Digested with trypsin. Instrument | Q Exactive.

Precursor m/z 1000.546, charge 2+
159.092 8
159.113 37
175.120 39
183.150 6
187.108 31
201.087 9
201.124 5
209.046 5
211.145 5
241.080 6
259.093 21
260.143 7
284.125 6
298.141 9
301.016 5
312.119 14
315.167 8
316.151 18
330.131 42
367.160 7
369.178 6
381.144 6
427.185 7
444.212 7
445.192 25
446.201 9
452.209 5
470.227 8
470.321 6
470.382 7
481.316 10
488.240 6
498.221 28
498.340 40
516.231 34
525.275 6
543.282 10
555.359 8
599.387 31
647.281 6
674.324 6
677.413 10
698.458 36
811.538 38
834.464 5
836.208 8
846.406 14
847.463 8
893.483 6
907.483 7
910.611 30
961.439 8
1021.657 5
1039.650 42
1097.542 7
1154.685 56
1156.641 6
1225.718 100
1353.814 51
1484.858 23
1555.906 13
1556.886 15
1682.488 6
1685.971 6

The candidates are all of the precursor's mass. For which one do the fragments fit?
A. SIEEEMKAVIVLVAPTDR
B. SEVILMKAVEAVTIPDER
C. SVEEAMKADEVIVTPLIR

SVEEAMKADEVIVTPLIR, labeled C. Per candidate, the matched b and y ions number 3 for A, 4 for B and 21 for C.

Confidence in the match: almost certain, 99%
Fragment assignments: a2 159.113, y1 175.120, int PL-28 183.150, b2 187.108, int EA 201.087, int VT 201.124, int PL 211.145, int EE 259.093, int MK 260.143, b3-18 298.141, int EEA-18 312.119, int KAD 315.167, b3 316.151, int EEA 330.131, b4-18 427.185, int KADE 444.212, b4 445.192, y4-17 481.316, a5 488.240, b5-18 498.221, y4 498.340, b5 516.231, y5 599.387, b6 647.281, y12(2+) 677.413, y6 698.458, y7 811.538, y15-17(2+) 834.464, b8 846.406, y16(2+) 907.483, y8 910.611, b9 961.439, y9-18 1021.657, y9 1039.650, y10 1154.685, y11 1225.718, y12 1353.814, y13 1484.858, y14 1555.906